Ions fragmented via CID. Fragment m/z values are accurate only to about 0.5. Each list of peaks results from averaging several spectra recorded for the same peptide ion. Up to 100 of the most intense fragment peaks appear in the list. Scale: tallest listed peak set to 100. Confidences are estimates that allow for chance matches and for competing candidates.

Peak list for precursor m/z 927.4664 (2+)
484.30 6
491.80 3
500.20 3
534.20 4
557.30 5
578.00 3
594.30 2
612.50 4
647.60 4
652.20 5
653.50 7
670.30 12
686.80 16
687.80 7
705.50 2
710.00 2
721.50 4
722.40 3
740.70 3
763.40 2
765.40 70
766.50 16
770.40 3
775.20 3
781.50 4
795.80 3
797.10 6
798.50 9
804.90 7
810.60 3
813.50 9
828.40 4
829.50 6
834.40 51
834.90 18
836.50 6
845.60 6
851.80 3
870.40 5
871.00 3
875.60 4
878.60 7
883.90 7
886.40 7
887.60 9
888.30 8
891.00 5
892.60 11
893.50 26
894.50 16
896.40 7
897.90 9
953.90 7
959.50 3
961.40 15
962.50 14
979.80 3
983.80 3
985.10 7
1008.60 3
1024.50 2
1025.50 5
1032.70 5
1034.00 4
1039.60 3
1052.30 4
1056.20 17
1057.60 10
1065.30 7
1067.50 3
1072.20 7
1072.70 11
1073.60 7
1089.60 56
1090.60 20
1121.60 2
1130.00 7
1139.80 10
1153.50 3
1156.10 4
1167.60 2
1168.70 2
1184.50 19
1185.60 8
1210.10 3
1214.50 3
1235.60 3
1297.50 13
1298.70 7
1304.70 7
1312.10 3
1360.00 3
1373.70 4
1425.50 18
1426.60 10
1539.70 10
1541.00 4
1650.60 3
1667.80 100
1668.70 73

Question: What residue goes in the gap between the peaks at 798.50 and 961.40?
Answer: For a gap of 162.90, the match is tyrosine (Y), with residue mass 163.06.

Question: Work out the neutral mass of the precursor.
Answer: First m/z − 1.00728, then × 2: 1852.918 Da.

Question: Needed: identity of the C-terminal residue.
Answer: Alanine [A].

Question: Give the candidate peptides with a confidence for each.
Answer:
1. FFPM(+15.99)LIQYQLQNQPA (near certain, 99%)

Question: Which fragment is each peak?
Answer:
557.30 → y5
670.30 → y6
798.50 → y7
961.40 → y8
1089.60 → y9
765.40 → b6
893.50 → b7
1184.50 → b9
1297.50 → b10
1425.50 → b11
1539.70 → b12
1667.80 → b13
1167.60 → b9-NH3
766.50 → b6 13C
894.50 → b7 13C
1090.60 → y9 13C
1185.60 → b9 13C
1426.60 → b11 13C
1668.70 → b13 13C

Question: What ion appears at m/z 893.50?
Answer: m/z 893.50 corresponds to b7, i.e. the first 7 residues (FFPMLIQ), charge 1+.

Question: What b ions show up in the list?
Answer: b6, b7, b9, b10, b11, b12 and b13.

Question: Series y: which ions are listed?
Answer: y5, y6, y7, y8 and y9.

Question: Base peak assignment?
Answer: m/z 1667.80 is assigned as b13, that is, the first 13 residues (FFPMLIQYQLQNQ), charge 1+.